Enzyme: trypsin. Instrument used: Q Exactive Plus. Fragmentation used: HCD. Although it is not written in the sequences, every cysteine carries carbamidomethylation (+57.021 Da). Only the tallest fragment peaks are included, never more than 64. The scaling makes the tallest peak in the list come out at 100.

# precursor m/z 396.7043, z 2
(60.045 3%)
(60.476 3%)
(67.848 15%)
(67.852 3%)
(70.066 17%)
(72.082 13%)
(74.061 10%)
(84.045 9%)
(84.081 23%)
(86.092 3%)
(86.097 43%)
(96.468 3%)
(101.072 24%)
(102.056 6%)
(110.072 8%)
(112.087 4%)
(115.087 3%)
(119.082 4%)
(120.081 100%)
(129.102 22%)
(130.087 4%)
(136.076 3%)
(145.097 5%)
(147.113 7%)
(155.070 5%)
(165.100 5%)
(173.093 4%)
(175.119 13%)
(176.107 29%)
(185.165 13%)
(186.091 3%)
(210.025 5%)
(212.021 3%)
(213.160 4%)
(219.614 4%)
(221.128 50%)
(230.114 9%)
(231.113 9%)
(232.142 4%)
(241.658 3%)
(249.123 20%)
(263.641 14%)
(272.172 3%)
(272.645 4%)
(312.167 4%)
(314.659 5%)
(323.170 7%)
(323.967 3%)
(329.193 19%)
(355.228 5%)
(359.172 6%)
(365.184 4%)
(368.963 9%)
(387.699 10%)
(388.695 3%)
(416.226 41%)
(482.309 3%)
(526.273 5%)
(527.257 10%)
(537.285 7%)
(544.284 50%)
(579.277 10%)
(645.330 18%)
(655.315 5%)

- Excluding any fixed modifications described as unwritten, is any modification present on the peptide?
  No modifications to list.

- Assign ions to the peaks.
  175.119 [y(1)], 232.142 [y(2)], 329.193 [y(3)], 416.226 [y(4)], 544.284 [y(5)], 272.645 [y(5)(2+)], 645.330 [y(6)], 323.170 [y(6)(2+)], 249.123 [b(2)], 312.167 [y(3)-NH3], 526.273 [y(5)-H2O], 527.257 [y(5)-NH3], 263.641 [y(5)-H2O(2+)], 314.659 [y(6)-NH3(2+)], 231.113 [b(2)-H2O], 359.172 [b(3)-H2O], 221.128 [a(2)], 387.699 [prec-H2O(2+)], 230.114 [TQ internal], 60.045 [S immonium], 70.066 [P immonium], 74.061 [T immonium], 84.045 [Q-NH3 immonium], 101.072 [Q immonium], 112.087 [R-NH3 immonium], 120.081 [F immonium]

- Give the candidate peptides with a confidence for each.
  FTQSPGR
Certainty: confident, 99%

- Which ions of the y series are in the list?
  y1, y2, y3, y4, y5 and y6.

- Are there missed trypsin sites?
  None present.